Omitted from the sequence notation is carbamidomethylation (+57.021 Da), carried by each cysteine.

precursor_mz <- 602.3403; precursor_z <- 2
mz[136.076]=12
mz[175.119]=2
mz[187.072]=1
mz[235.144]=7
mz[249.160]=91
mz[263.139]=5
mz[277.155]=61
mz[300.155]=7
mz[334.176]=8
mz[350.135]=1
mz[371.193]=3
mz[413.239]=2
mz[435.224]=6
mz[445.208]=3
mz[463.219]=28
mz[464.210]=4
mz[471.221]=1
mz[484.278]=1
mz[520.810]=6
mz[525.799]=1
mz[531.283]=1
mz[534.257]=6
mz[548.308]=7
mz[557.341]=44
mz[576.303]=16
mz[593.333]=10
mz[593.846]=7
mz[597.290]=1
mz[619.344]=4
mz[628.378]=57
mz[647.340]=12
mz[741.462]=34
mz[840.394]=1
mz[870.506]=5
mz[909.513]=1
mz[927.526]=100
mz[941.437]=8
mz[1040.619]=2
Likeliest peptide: YIGEIAPTALR (0.99)
Monoisotopic mass: 1202.6659 Da; Intensity explained: 92%; Precursor neutral mass: 1202.666 Da
Matched peaks: 175.119 y1; 557.341 y5; 628.378 y6; 741.462 y7; 870.506 y8; 927.526 y9; 1040.619 y10; 520.810 y10^2; 277.155 b2; 334.176 b3; 463.219 b4; 576.303 b5; 647.340 b6; 909.513 y9-H2O; 445.208 b4-H2O; 249.160 a2; 435.224 a4; 548.308 a5; 619.344 a6; 593.333 precursor-H2O^2; 187.072 int. GE; 300.155 int. IGE; 371.193 int. GEIA; 413.239 int. IGEI; 136.076 immonium Y

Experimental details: Sample details: run type: standard. Fragmentation method: HCD. These are synthetic peptides, not a digest.